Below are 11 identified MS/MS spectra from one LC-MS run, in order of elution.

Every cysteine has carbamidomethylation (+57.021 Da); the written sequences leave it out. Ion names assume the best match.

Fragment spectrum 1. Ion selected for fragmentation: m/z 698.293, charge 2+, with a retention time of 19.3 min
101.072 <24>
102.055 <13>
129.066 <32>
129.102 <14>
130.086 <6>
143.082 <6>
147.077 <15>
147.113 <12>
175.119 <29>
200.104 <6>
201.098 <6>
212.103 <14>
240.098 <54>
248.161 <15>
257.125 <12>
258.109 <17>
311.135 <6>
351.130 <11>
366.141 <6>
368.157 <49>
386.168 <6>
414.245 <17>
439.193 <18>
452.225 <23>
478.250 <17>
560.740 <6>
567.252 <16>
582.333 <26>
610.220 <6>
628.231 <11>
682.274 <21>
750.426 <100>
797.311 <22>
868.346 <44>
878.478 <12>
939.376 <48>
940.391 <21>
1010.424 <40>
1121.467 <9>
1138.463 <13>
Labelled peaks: 240.098: b2-H2O, 368.157: b3-H2O, 939.376: y8, 868.346: y7, 1010.424: y9, 175.119: y1, 101.072: immonium Q, 452.225: y3, 797.311: y6, 682.274: y5, 439.193: b4-H2O, 258.109: b2, 567.252: y4, 1138.463: y10, 102.055: a1, 257.125: internal QQ, 200.104: internal QA, 386.168: b3, 143.082: internal AA, 560.740: y10-H2O^2+
Sequence: EQQAAADDDYNR (very high)
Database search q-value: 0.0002 | Measured neutral mass: 1394.571 Da

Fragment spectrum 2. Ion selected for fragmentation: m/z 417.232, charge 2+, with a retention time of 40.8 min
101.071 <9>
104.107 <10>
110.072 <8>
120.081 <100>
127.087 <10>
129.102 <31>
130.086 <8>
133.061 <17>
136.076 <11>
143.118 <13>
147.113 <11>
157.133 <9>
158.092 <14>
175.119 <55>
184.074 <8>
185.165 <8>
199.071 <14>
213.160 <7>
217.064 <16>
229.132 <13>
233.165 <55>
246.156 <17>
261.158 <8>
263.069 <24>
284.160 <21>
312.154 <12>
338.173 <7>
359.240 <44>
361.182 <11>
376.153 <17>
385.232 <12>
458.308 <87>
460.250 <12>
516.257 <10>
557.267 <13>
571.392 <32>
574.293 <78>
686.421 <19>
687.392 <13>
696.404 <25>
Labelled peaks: 458.308: y4, 175.119: y1, 359.240: y3, 571.392: y5, 263.069: b2, 686.421: y6, 246.156: y2, 376.153: b3, 199.071: b2-CH4SO, 158.092: y1-NH3, 229.132: y2-NH3, 312.154: b3-CH4SO, 385.232: precursor-CH4SO^2+
Sequence: M[Oxidation]DIVIAR (very high)
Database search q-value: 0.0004 | Measured neutral mass: 832.449 Da

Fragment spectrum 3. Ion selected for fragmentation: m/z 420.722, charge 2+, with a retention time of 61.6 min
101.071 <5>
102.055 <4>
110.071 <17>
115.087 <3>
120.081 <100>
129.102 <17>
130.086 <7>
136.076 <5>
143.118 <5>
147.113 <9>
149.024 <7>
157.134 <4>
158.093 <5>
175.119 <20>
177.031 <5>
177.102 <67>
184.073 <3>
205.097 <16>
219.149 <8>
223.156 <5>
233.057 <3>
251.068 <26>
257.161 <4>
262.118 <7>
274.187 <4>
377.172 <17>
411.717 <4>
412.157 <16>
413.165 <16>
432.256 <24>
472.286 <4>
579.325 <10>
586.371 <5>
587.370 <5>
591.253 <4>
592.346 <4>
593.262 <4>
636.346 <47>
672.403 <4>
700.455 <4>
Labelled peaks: 120.081: immonium F, 177.102: a2, 636.346: y6, 432.256: y4, 175.119: y1, 205.097: b2, 579.325: y5, 262.118: b3, 158.093: y1-NH3, 257.161: y2-NH3, 274.187: y2, 411.717: precursor-H2O^2+
Sequence: GFGFGTVR (very high)
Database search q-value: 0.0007 | Measured neutral mass: 839.429 Da

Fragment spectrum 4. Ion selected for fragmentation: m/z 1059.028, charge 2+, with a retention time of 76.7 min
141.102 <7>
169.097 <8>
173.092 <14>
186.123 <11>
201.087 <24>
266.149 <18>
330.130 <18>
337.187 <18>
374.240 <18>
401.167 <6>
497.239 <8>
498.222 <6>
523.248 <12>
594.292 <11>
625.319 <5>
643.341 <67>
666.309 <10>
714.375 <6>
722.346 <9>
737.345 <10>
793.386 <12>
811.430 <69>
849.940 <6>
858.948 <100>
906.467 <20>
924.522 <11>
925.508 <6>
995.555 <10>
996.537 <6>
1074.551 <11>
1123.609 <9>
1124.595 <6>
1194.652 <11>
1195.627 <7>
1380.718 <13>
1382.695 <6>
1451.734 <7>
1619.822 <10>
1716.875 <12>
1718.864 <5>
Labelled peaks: 858.948: y20^2+, 811.430: y9, 643.341: y7, 201.087: b2, 330.130: b3, 266.149: internal APP, 374.240: y4, 337.187: internal APPA, 173.092: a2, 1380.718: y16, 523.248: internal PPAAGE, 1716.875: y20, 924.522: y10, 1194.652: y14, 995.555: y11, 1619.822: y19, 737.345: b8, 666.309: b7, 1123.609: y13, 497.239: internal PAAGEA, 169.097: internal AP, 141.102: internal AP-CO, 1451.734: y17, 401.167: b4, 498.222: b5, 849.940: y20-H2O^2+, 714.375: y8
Sequence: AEEAPPAAGEAGAALPAPGDGGIK (very high)
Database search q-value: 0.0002 | Measured neutral mass: 2116.041 Da

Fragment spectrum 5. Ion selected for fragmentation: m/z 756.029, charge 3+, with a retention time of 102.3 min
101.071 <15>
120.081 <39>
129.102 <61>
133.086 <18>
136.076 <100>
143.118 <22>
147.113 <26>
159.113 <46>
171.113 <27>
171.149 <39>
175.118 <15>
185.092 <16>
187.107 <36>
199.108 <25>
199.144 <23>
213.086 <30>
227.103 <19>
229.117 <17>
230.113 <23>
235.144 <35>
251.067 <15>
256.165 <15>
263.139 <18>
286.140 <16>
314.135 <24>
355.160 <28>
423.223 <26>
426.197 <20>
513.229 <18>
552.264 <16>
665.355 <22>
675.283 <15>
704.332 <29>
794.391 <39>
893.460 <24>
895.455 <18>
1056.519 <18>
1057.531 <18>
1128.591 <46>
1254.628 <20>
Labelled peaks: 136.076: immonium Y, 129.102: y1-H2O, 159.113: a2, 794.391: y6, 120.081: immonium F, 187.107: b2, 355.160: internal PEQ, 147.113: y1, 423.223: y3, 893.460: y7, 314.135: internal SPE, 665.355: y5, 426.197: internal PEQA, 1254.628: y10, 1057.531: y8 iso1, 1056.519: y8, 552.264: y4, 101.071: immonium Q
Sequence: SVSPEQAPDTPTYVEIEFEK (high)
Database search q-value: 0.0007 | Measured neutral mass: 2265.065 Da

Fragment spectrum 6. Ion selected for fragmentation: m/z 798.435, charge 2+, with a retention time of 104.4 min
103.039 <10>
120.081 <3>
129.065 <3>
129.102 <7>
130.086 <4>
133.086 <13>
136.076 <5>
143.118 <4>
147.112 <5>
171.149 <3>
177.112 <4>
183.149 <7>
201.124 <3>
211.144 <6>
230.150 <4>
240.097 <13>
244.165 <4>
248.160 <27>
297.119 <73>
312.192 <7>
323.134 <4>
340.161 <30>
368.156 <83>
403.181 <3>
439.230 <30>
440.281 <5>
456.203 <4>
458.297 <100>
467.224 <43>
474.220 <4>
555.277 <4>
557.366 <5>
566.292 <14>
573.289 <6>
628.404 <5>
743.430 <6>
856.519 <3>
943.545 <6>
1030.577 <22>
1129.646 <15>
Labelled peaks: 458.297: y4, 368.156: b4, 297.119: b3, 467.224: b5, 439.230: a5, 340.161: a4, 248.160: y2, 1030.577: y10, 1129.646: y11, 566.292: b6, 240.097: b2, 312.192: internal PIT, 183.149: internal PI-CO, 129.102: y1-H2O, 211.144: internal PI, 743.430: y7, 943.545: y9, 557.366: y5, 147.112: y1, 628.404: y6, 440.281: y4-H2O, 230.150: y2-H2O, 130.086: y1-NH3, 129.065: internal GA, 856.519: y8, 201.124: internal SL, 403.181: internal SSLD
Sequence: [Gln->pyro-Glu]-QQGAVVSSLDAVPITK (very high)
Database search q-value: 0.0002 | Measured neutral mass: 1594.855 Da

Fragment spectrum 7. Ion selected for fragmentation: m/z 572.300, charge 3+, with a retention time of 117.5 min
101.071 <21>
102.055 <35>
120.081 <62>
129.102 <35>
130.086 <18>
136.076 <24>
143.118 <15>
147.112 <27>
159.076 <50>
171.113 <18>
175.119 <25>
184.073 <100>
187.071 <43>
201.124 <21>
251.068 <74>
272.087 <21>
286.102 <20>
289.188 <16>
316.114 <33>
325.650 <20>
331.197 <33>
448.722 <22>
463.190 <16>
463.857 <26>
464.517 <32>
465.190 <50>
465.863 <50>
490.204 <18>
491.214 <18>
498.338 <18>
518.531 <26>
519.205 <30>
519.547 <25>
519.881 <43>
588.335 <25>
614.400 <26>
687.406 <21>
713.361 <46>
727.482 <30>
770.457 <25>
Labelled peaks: 159.076: a2, 187.071: b2, 129.102: y1-H2O, 102.055: immonium E, 316.114: b3, 147.112: y1, 588.335: y6, 201.124: y2-NH3, 101.071: immonium Q, 687.406: y7, 130.086: y1-NH3, 289.188: y3
Sequence: DAEVAALTEQVEAVAAK (high)
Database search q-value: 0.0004 | Measured neutral mass: 1713.878 Da

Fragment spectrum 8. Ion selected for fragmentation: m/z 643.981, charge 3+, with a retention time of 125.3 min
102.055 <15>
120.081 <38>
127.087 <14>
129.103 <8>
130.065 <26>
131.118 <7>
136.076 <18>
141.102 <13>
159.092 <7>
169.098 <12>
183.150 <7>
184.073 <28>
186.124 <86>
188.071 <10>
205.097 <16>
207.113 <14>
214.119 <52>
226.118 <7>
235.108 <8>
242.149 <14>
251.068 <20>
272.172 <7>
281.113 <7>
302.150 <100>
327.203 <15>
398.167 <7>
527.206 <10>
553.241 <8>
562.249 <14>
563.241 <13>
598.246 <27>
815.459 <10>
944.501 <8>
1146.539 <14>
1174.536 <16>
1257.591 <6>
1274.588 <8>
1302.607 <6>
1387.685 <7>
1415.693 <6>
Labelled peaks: 302.150: y2, 186.124: a2, 214.119: b2, 120.081: immonium F, 205.097: y1, 327.203: b3, 102.055: immonium E, 242.149: internal LQ, 815.459: y6, 944.501: y7, 159.092: immonium W
Sequence: NVLQGTDEEEFRPIPW (high)
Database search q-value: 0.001 | Measured neutral mass: 1928.921 Da

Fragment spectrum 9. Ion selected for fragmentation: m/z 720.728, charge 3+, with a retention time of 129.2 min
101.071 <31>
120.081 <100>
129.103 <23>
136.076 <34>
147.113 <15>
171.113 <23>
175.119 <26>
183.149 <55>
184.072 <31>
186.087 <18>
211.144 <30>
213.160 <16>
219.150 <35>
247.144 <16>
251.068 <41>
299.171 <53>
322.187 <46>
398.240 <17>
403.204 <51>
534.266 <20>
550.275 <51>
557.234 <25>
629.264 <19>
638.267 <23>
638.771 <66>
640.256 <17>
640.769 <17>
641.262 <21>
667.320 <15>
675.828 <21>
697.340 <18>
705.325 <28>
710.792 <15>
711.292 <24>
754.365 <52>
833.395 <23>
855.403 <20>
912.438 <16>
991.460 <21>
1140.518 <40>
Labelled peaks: 120.081: immonium F, 183.149: internal PL-CO, 299.171: b3, 754.365: y8, 550.275: y6, 403.204: y5, 1140.518: y14, 101.071: immonium Q, 211.144: internal PL, 175.119: y1, 171.113: b2, 675.828: y16^2+, 855.403: y9, 697.340: y7, 186.087: internal GQ, 398.240: internal GQLV, 213.160: internal LV, 912.438: y10, 667.320: y16-NH3^2+
Sequence: IGQLVVVTPLGGGGGTGFFGGGGR (high)
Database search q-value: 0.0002 | Measured neutral mass: 2159.162 Da

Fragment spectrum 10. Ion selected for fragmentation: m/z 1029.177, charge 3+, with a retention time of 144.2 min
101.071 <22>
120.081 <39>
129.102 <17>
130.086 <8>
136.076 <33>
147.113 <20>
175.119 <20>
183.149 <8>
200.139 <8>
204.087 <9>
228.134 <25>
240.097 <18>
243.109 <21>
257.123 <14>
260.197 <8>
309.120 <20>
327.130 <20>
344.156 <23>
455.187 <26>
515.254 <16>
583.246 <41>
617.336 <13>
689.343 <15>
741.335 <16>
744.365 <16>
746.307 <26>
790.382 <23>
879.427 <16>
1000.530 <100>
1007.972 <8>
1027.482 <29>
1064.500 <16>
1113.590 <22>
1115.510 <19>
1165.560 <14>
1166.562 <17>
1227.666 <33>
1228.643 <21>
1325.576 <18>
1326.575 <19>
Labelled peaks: 1000.530: y10, 583.246: b5, 1227.666: y12, 136.076: immonium Y, 455.187: b4, 746.307: b6, 228.134: internal NI, 344.156: internal SQQ, 101.071: immonium Q, 243.109: internal QN, 327.130: b3, 147.113: y1, 309.120: b3-H2O, 1115.510: b9, 129.102: y1-H2O, 689.343: y7, 257.123: internal QQ, 130.086: y1-NH3, 200.139: internal NI-CO, 260.197: y2
Sequence: [Gln->pyro-Glu]-QSQQQYQQLM[Oxidation]AGLQNINLPLTGDDAAIK (high)
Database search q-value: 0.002 | Measured neutral mass: 3084.509 Da

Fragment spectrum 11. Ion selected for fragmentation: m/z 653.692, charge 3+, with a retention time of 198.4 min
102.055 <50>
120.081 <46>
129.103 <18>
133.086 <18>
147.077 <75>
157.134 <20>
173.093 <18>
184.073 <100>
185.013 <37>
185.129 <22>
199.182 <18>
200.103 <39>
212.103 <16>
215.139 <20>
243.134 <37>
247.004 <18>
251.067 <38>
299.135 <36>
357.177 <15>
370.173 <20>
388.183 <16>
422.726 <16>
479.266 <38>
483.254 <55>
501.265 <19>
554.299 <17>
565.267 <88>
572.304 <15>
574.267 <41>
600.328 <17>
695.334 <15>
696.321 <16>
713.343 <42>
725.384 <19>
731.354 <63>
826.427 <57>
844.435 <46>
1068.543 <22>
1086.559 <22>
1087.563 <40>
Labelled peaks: 147.077: y2, 731.354: b7, 826.427: b8-H2O, 483.254: b5-H2O, 102.055: immonium E, 844.435: b8, 713.343: b7-H2O, 200.103: b2, 1086.559: b10, 1068.543: b10-H2O, 501.265: b5
Sequence: QASITTELIEIISGATALAG (high)
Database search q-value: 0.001 | Measured neutral mass: 1958.054 Da

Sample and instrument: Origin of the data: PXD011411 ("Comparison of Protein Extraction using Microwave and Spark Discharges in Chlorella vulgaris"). Biological source: Chlorella vulgaris. Proteins were subjected to digestion with trypsin. Run on Q Exactive, fragmented with HCD.